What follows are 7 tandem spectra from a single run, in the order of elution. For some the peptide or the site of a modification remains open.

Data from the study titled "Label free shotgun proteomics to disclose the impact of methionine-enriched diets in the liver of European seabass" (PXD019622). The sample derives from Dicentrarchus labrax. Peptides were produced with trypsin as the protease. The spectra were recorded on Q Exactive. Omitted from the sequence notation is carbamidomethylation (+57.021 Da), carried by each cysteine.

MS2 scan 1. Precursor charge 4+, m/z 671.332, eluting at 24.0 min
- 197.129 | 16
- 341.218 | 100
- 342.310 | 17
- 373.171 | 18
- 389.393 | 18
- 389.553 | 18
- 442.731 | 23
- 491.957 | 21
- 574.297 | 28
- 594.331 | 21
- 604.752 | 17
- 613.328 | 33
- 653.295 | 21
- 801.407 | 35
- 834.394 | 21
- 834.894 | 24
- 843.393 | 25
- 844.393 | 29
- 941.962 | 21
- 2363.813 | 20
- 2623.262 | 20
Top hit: RSAASTGSSDGDGRPPVSPVSTGGSAPPK, low, 60%
Fragment annotation: y3 = 341.22, y7 = 613.33, y9 = 801.41, b6 = 574.30, b14 2+ = 653.30, b18 2+ = 843.39, b18-H2O 2+ = 834.39, int(PV) = 197.13, b18-H2O 2+ isotope = 834.89

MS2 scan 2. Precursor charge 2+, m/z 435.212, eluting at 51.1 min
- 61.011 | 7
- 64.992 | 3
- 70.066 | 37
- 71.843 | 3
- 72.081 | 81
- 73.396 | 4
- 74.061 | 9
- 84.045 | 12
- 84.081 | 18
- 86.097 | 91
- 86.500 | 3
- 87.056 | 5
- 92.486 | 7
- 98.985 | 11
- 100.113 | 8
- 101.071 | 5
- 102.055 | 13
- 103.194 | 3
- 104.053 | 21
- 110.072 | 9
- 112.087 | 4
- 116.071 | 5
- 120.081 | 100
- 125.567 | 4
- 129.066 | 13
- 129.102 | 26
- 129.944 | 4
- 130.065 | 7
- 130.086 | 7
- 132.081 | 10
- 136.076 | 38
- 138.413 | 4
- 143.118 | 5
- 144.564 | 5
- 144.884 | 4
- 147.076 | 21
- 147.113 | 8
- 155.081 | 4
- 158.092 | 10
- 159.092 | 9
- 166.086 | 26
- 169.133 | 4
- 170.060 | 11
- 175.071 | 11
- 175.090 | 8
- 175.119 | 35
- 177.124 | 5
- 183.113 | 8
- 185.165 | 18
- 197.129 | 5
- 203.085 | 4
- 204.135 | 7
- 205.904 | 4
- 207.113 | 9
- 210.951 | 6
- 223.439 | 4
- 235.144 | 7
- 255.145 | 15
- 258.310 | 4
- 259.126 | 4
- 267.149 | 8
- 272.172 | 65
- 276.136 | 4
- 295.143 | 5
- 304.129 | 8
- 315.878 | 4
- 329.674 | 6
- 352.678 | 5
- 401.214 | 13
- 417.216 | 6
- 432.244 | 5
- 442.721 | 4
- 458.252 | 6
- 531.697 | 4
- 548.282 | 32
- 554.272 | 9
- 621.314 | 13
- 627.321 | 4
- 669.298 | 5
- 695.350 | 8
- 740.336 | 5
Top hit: SSFFEPR, high, 98%
Fragment annotation: y1 = 175.12, y2 = 272.17, y3 = 401.21, y4 = 548.28, y5 = 695.35, b2 = 175.07, y1-NH3 = 158.09, y2-NH3 = 255.15, b3-H2O = 304.13, a2 = 147.08, immonium P = 70.07, immonium E-H2O = 84.05, immonium E = 102.06, immonium R-NH3 = 112.09, immonium F = 120.08

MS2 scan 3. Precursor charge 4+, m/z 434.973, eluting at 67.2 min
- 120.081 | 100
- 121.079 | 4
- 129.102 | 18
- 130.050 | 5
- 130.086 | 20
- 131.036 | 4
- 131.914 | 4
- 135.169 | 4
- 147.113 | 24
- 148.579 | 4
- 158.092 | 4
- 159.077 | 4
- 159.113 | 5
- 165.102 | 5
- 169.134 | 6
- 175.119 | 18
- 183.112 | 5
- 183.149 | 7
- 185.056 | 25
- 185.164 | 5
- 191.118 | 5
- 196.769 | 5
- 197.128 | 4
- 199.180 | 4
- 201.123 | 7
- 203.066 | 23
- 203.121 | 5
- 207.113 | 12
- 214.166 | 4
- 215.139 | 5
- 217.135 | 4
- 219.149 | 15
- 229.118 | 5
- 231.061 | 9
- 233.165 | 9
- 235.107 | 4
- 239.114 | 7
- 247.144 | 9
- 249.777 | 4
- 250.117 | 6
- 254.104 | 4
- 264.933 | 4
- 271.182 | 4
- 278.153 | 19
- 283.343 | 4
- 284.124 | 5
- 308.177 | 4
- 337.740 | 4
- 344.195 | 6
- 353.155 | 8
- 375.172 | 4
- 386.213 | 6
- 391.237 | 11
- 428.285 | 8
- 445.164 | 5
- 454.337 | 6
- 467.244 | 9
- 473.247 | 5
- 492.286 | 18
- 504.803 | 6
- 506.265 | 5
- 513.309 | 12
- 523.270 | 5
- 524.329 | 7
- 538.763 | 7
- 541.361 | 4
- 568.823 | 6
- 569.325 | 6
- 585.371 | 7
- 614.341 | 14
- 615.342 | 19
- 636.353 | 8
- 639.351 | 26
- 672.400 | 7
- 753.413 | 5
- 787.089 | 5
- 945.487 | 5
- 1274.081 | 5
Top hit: VFIDSVMSSHKDIMK, high, 99%
Fragment annotation: y1 = 147.11, y2 = 278.15, y3 = 391.24, y4 = 506.27, y6 2+ = 386.21, y8 = 945.49, y8 2+ = 473.25, y9 2+ = 538.76, b2 = 247.14, y1-H2O = 129.10, y1-NH3 = 130.09, y6-H2O = 753.41, a2 = 219.15, immonium F = 120.08

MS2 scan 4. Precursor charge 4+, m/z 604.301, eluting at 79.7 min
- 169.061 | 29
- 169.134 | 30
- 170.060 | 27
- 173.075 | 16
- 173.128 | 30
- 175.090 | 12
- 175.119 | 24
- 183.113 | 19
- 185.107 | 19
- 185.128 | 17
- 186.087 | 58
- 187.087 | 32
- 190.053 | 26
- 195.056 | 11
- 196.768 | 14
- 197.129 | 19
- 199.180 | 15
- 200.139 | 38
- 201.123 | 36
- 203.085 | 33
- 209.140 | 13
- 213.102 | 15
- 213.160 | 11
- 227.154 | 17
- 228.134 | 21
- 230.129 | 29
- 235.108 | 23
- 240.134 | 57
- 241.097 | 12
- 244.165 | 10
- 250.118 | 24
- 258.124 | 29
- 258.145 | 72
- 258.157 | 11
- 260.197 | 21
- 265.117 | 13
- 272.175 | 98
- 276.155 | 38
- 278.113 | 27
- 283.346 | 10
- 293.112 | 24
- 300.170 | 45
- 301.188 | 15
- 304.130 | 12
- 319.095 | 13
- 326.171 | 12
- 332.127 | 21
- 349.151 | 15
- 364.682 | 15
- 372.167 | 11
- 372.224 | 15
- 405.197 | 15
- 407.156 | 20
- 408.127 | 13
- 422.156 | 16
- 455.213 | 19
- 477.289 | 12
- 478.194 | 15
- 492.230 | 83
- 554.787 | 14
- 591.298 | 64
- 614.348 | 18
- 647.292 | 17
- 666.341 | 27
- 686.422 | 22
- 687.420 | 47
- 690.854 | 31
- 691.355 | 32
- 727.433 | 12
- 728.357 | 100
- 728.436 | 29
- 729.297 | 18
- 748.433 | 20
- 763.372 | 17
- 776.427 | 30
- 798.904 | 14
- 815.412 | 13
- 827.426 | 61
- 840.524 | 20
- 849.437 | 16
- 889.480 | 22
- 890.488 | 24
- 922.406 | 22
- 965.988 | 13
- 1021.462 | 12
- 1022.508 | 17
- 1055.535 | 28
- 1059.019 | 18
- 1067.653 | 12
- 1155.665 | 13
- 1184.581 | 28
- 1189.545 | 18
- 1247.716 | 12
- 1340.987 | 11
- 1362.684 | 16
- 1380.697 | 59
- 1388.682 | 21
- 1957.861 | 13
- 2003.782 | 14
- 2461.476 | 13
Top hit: IWANYEEKPVEEVVHVSEEK, high, 99%
Fragment annotation: y2 = 276.16, y3 = 405.20, y4 = 492.23, y5 = 591.30, y6 = 728.36, y6 2+ = 364.68, y7 = 827.43, y9 = 1055.54, y10 = 1184.58, y12 = 1380.70, y12 2+ = 690.85, b2 = 300.17, y2-H2O = 258.15, y12-H2O = 1362.68, a2 = 272.18, int(PVE) = 326.17, int(ANY) = 349.15, int(WAN) = 372.17, int(NYE) = 407.16, int(YEE) = 422.16, int(PVEE) = 455.21, int(ANYE) = 478.19, y12 2+ isotope = 691.36

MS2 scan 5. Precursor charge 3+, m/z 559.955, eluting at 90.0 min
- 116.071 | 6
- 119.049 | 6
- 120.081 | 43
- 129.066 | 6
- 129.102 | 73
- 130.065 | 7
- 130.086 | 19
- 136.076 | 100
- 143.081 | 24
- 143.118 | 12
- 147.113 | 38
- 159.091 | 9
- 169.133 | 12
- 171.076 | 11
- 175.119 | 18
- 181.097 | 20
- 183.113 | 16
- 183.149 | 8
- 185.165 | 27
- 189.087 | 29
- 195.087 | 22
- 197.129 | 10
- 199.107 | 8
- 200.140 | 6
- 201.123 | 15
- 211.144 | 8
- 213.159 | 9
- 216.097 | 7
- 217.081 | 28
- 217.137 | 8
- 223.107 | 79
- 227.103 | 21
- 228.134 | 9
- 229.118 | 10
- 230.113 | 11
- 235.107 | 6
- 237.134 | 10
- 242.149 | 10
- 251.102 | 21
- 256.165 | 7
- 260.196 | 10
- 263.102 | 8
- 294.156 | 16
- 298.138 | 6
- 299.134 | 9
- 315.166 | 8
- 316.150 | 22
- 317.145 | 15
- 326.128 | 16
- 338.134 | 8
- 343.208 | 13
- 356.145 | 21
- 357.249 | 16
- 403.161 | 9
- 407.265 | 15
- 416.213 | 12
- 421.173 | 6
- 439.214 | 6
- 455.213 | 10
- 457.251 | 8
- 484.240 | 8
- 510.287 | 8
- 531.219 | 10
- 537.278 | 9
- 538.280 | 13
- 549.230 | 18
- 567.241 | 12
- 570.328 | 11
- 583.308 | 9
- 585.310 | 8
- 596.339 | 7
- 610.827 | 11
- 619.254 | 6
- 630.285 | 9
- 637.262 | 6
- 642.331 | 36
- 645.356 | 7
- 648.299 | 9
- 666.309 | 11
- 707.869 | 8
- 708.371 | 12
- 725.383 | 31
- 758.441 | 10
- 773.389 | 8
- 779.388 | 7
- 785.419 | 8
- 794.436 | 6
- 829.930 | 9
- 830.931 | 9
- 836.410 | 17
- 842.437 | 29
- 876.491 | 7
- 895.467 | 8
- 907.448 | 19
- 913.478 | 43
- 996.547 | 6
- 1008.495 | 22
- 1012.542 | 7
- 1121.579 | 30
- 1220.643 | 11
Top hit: SYSTQVVAGTNYFIK, high, 99%
Fragment annotation: y1 = 147.11, y2 = 260.20, y3 = 407.27, y4 = 570.33, y6 = 785.42, y7 = 842.44, y8 = 913.48, y9 = 1012.54, b2 = 251.10, b3 = 338.13, b5 = 567.24, b6 = 666.31, b8 = 836.41, y1-H2O = 129.10, y1-NH3 = 130.09, y8-H2O = 895.47, b4-H2O = 421.17, b5-H2O = 549.23, b6-H2O = 648.30, a2 = 223.11, int(VAG) = 228.13, int(AGT) = 230.11, int(STQ-H2O) = 299.13, int(STQ) = 317.15, int(STQV) = 416.21, immonium F = 120.08, immonium Y = 136.08

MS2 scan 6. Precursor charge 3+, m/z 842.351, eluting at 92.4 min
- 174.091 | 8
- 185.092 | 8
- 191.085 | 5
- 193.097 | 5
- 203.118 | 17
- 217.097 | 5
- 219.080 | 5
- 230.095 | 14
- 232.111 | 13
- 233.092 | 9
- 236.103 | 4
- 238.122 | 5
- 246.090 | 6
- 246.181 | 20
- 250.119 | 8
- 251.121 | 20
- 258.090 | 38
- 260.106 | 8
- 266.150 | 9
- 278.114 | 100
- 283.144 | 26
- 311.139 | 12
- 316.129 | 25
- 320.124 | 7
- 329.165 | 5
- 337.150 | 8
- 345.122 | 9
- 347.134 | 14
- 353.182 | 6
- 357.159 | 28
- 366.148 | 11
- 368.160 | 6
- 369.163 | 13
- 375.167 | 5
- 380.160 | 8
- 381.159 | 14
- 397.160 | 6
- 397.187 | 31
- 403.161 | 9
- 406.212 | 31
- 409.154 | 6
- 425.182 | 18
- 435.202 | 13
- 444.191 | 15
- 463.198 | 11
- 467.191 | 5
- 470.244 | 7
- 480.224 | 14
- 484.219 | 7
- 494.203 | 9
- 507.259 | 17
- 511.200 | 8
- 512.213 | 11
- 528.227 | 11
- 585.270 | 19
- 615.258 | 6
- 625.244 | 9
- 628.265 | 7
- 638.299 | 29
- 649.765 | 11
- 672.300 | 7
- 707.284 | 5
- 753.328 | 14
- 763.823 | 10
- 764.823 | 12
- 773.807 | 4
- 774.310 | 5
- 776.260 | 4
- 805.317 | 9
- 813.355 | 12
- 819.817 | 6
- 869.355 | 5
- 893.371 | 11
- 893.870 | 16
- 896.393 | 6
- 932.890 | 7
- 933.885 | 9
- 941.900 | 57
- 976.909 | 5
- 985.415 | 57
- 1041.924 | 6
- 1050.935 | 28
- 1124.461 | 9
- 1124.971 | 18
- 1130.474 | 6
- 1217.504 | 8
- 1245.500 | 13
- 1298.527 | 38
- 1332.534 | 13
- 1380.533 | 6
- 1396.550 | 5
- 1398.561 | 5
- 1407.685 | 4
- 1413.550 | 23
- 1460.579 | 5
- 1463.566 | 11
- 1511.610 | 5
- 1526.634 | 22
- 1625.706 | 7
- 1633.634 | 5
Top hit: GGYFMSPCVLDNCRDDMTCVK, high, 99%
Fragment annotation: y2 = 246.18, y3 = 406.21, y4 = 507.26, y5 = 638.30, y6 = 753.33, y10 = 1298.53, y10 2+ = 649.77, y11 = 1413.55, y11 2+ = 707.28, y12 = 1526.63, y12 2+ = 763.82, y13 = 1625.71, y13 2+ = 813.36, y14 2+ = 893.37, y15 2+ = 941.90, y16 2+ = 985.42, y17 2+ = 1050.94, y18 2+ = 1124.46, b3 = 278.11, b4 = 425.18, y5-NH3 2+ = 311.14, y6-H2O 2+ = 368.16, y15-H2O 2+ = 932.89, y16-NH3 2+ = 976.91, y17-H2O 2+ = 1041.92, b3-H2O = 260.11, b6-H2O = 625.24, a3 = 250.12, a4 = 397.19, int(SP) = 185.09, int(MS-CO) = 191.09, int(MS) = 219.08, int(PC-CO) = 230.10, int(PC) = 258.09, int(SPC) = 345.12, int(PCV) = 357.16, int(FMS) = 366.15, int(SPCV) = 444.19, int(FMSP) = 463.20, int(PCVL) = 470.24, int(PCVLD) = 585.27, y14 2+ isotope = 893.87, y18 2+ isotope = 1124.97

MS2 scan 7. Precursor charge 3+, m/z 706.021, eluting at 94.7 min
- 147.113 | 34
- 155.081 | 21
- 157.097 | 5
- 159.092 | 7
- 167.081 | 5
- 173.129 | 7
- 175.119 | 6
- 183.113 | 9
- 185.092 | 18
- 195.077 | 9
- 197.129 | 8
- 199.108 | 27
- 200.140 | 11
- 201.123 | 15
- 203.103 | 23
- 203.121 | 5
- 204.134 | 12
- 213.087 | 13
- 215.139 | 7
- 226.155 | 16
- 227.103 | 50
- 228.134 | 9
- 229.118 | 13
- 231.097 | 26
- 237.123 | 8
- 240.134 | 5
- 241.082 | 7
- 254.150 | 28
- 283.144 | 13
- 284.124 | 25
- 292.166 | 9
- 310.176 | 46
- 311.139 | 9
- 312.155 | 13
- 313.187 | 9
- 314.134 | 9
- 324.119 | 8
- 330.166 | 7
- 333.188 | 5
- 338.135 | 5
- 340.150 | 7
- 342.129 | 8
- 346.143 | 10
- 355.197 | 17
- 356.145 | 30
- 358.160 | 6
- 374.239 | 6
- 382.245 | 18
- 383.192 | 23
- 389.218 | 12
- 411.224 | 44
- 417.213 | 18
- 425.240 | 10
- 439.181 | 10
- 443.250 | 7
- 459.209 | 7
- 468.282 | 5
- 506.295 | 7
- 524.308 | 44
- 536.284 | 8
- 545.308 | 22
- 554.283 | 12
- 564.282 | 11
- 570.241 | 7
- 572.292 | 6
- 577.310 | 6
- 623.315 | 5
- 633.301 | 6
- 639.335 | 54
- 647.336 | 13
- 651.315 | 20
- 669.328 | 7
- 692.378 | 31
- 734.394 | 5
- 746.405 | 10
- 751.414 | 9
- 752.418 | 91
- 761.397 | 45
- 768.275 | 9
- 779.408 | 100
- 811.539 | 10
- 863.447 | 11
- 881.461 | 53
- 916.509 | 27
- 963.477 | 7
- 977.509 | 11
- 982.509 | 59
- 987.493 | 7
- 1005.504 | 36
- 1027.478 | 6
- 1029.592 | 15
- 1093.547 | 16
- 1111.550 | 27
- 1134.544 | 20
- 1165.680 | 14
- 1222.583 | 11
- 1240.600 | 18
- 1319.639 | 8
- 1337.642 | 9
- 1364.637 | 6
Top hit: KPGVYFSPEETELDLTYK, high, 99%
Fragment annotation: y1 = 147.11, y2 = 310.18, y3 = 411.22, y4 = 524.31, y5 = 639.34, y6 = 752.42, y7 = 881.46, y8 = 982.51, y9 = 1111.55, y10 = 1240.60, y11 = 1337.64, y11 2+ = 669.33, b2 = 226.16, b4 = 382.25, b5 = 545.31, b6 = 692.38, b7 = 779.41, b9 = 1005.50, b10 = 1134.54, b12 = 1364.64, y2-H2O = 292.17, y4-H2O = 506.30, y7-H2O = 863.45, y9-H2O = 1093.55, y10-H2O = 1222.58, y11-H2O = 1319.64, b4-NH3 2+ = 183.11, b7-H2O = 761.40, b9-H2O = 987.49, a7 = 751.41, a9 = 977.51, int(PG) = 155.08, int(GV) = 157.10, int(SP-H2O) = 167.08, int(SP) = 185.09, int(LT-H2O) = 197.13, int(PE-CO) = 199.11, int(LD-CO) = 201.12, int(ET-CO) = 203.10, int(ET-H2O) = 213.09, int(LT) = 215.14, int(PE) = 227.10, int(LD) = 229.12, int(ET) = 231.10, int(PGV) = 254.15, int(YF-CO) = 283.14, int(YF) = 311.14, int(DLT-H2O) = 312.16, int(SPE) = 314.13, int(DLT) = 330.17, int(PEE-H2O) = 338.14, int(ELD-H2O) = 340.15, int(PEE) = 356.15, int(ELD) = 358.16, int(PGVY) = 417.21, int(LDLT) = 443.25, int(TELD) = 459.21, int(PGVYF) = 564.28, int(PGVYFS) = 651.32